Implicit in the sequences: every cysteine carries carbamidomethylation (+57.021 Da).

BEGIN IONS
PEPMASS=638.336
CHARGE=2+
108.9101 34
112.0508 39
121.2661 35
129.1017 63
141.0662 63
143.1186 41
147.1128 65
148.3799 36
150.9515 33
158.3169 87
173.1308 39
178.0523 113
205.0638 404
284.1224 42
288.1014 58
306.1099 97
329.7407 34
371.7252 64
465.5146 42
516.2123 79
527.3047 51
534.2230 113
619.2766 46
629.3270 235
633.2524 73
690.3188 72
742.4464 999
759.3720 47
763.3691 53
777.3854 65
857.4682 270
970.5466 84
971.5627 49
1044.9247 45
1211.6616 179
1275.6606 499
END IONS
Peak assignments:
m/z 147.1128: y1
m/z 742.4464: y7
m/z 371.7252: y7^2+
m/z 857.4682: y8
m/z 970.5466: y9
m/z 205.0638: b2
m/z 306.1099: b3
m/z 534.2230: b5
m/z 129.1017: y1-H2O
m/z 527.3047: y10-H2O^2+
m/z 141.0662: b2-CH4SO
m/z 288.1014: b3-H2O
m/z 516.2123: b5-H2O
m/z 629.3270: p-H2O^2+
m/z 1275.6606: p
Best hit: M(+15.99)GTLDPLGTNIK
Certainty: 0.90
Also possible: nothing close
Modifications: oxidation on M1
Molecular formula: C54H94N14O19S
Calculated monoisotopic mass: 1274.6540 Da
Intensity explained: 72%
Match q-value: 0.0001
Protein: High-affinity zinc uptake system protein ZnuA (znuA, P39172)
Location: 275-286
Species: Escherichia coli
Neutral mass: 1274.657 Da

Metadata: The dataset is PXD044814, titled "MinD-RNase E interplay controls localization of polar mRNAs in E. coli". Species: Escherichia coli. Experimental condition: strain: chi1488 (minicell-producing); material: minicells (cell poles); extract: anti-GFP pull-down of MS2-GFP-bound RNA, on-bead tryptic digest. The proteins had been digested by trypsin. Mass spectrometer used: Q Exactive Plus. Processing: isotope clusters collapsed and converted to charge 1; other peaks left as measured.